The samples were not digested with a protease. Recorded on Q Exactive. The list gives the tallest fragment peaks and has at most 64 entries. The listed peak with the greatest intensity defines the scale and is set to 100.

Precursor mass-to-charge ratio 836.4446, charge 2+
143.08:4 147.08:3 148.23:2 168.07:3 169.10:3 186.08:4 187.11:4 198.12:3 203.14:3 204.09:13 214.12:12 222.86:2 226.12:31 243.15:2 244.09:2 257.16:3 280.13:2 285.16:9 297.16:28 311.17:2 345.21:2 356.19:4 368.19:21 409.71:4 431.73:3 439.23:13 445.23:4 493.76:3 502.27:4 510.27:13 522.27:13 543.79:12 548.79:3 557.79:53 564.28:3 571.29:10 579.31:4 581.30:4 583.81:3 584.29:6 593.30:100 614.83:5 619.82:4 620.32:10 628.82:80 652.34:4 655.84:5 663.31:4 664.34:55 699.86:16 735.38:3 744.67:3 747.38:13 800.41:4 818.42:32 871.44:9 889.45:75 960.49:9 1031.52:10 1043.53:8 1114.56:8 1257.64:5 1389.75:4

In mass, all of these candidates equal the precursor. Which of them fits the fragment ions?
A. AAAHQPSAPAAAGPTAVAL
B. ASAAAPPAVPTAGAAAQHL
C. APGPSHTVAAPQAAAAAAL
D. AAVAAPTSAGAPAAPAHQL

Answer C: APGPSHTVAAPQAAAAAAL. Matched b and y ion counts: 5 for A, 0 for B, 17 for C and 2 for D.

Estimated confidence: 99%
Labelled peaks: y2 at 203.14, y4 at 345.21, b2 at 169.10, b3 at 226.12, b8 at 747.38, b9 at 818.42, b9^2+ at 409.71, b10 at 889.45, b10^2+ at 445.23, b11^2+ at 493.76, b12 at 1114.56, b12^2+ at 557.79, b13^2+ at 593.30, b14^2+ at 628.82, b15^2+ at 664.34, b16^2+ at 699.86, b17^2+ at 735.38, b9-18 at 800.41, b10-18 at 871.44, b13-18^2+ at 584.29, b14-18^2+ at 619.82, a3 at 198.12, internal AA at 143.08, internal AAA at 214.12, internal AAAA at 285.16, internal APQ at 297.16, internal AAPQ at 368.19, internal PQAAA at 439.23, internal PQAAAA at 510.27, internal PSHTV at 522.27